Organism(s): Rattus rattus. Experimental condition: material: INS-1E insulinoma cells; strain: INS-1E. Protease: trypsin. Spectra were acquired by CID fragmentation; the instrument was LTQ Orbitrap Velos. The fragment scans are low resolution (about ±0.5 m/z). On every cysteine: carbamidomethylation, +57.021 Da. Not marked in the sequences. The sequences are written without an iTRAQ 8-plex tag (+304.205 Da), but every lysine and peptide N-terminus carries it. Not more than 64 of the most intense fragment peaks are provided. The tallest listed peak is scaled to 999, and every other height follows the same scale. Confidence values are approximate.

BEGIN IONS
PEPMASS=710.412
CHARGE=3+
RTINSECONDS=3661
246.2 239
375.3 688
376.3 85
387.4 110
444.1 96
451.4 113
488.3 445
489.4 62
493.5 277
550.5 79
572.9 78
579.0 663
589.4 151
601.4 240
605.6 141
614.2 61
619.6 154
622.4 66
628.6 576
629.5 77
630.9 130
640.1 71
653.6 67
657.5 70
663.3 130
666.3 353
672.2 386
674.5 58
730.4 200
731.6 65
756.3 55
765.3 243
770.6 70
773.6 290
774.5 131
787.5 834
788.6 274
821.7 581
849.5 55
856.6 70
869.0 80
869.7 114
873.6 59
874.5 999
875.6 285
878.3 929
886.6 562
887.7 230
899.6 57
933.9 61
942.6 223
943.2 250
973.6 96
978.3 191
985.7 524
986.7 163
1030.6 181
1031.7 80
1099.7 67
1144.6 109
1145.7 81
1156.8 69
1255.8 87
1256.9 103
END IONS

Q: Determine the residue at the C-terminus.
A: Arginine, R.

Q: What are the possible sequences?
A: GLNIALVNGVSGELLEAR
Match confidence: 0.99

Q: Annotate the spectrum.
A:
y2	246.2
y3	375.3
y4	488.3
y5	601.4
y6	730.4
y7	787.5
y8	874.5
y9	973.6
y10	1030.6
y11	1144.6
y11^2	572.9
y12^2	622.4
b3	589.4
b5	773.6
b5^2	387.4
b6	886.6
b6^2	444.1
b7	985.7
b7^2	493.5
b8	1099.7
b8^2	550.5
b9	1156.8
b9^2	579.0
b10	1255.8
b10^2	628.6
b11^2	672.2
b13^2	765.3
b14^2	821.7
b15^2	878.3
b16^2	942.6
b17^2	978.3
y7-NH3	770.6
y8-H2O	856.6
b10-H2O^2	619.6
b15-H2O^2	869.0
a4	674.5
y3 isotope	376.3
y4 isotope	489.4
y6 isotope	731.6
b5 isotope	774.5
y7 isotope	788.6
y8 isotope	875.6
b6 isotope	887.7
b7 isotope	986.7
y10 isotope	1031.7
y11 isotope	1145.7

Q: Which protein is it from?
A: FAM3 metabolism regulating signaling molecule A (Fam3a, A0A0G2JYZ3, Rattus norvegicus), residues 104 to 121.

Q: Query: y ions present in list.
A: y2, y3, y4, y5, y6, y7, y8, y9, y10, y11 and y12.

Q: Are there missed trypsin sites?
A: Zero.